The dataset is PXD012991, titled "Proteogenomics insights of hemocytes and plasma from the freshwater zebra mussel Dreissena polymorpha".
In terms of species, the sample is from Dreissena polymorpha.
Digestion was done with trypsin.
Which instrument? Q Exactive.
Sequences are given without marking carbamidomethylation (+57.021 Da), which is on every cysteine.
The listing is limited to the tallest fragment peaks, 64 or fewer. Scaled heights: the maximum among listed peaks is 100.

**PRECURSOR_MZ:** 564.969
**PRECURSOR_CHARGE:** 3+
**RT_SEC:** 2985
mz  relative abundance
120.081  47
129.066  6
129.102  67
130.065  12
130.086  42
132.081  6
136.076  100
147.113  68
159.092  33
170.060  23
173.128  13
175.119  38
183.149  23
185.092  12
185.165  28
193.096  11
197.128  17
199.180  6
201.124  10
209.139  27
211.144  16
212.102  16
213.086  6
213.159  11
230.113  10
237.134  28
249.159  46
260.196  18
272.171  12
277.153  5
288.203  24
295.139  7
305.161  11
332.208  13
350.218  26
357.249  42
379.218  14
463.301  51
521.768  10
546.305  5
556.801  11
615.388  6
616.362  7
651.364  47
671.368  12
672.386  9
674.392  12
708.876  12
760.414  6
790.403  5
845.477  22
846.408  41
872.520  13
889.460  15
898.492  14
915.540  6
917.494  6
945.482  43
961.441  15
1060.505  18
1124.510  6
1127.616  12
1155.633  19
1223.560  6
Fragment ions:
- y1-H2O, 129.10
- y1-NH3, 130.09
- imm Y, 136.08
- y1, 147.11
- a2, 249.16
- y2, 260.20
- b2, 277.15
- y3, 357.25
- y11 2+, 651.36
- y12 2+, 708.88
- y13 2+, 790.40
- b8, 945.48
What it could be:
1) IYDPATQRYEVPIK (prob. 99%)
Share of listed intensity explained: 38% | Cleavages seen: 7 of 13 | Protein: P-type domain-containing protein (DPMN_025947, A0A9D4LRZ4) | Order not shown by the fragments: P4-R8, Y9-V11